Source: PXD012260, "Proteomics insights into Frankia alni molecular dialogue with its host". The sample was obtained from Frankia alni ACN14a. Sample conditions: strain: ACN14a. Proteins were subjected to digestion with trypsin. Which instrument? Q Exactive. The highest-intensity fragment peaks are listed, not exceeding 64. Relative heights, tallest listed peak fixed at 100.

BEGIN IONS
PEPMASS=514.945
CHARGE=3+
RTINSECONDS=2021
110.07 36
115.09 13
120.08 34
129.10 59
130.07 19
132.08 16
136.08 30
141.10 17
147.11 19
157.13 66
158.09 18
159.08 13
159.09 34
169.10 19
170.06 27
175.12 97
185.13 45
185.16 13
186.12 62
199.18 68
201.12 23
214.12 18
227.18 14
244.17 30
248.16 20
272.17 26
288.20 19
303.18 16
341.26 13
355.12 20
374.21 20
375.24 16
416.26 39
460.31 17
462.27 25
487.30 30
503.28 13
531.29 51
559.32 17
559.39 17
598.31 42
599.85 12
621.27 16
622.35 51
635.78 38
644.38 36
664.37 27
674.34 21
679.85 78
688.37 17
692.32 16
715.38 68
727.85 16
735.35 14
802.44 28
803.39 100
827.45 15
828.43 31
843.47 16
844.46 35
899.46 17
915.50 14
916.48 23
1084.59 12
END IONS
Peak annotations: 157.13 a2, 158.09 y1-NH3, 175.12 y1, 185.13 b2, 303.18 y2, 416.26 y3, 531.29 y4, 622.35 y11^2, 644.38 y5, 679.85 y12^2, 715.38 y13^2, 802.44 y7, 899.46 b9
What it could be:
1) LAN(deam)GREVSALDIQR | very high
Mods: deamidation on N3; Chemical formula: C64H111N21O23; Explained intensity: 32%; Bonds covered: 9 of 13; Protein's organism: Frankia alni; Stretches of unproven order: G4-V7, S8-A9